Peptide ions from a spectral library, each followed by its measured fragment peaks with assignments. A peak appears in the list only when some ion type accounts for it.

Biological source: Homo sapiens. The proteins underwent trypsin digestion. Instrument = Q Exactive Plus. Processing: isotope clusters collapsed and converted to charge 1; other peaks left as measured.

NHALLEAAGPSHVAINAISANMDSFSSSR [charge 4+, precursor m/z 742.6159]
120.081   47 imm(F)
186.087   32 internal NA
252.109   80 b2
273.119   33 internal SAN
323.146   58 b3
349.184   35 y3
436.219   124 y4
549.319   32 b5
583.284   60 y5
670.315   181 y6
678.358   37 b6
749.392   51 b7
785.341   339 y7
820.431   107 b8
877.458   58 b9
916.376   124 y8
1030.424   216 y9
1101.467   63 y10
1171.464   63 y11-NH3
1188.499   287 y11
1297.668   75 b13
1368.701   240 b14
1481.787   211 b15
1578.813   53 b16-NH3
1595.829   619 b16
1649.846   38 b17-NH3
1666.866   1000 b17
1779.949   104 b18
1848.969   133 b19-H2O
1866.981   87 b19
2183.114   73 b22
ID confidence: confident, 99%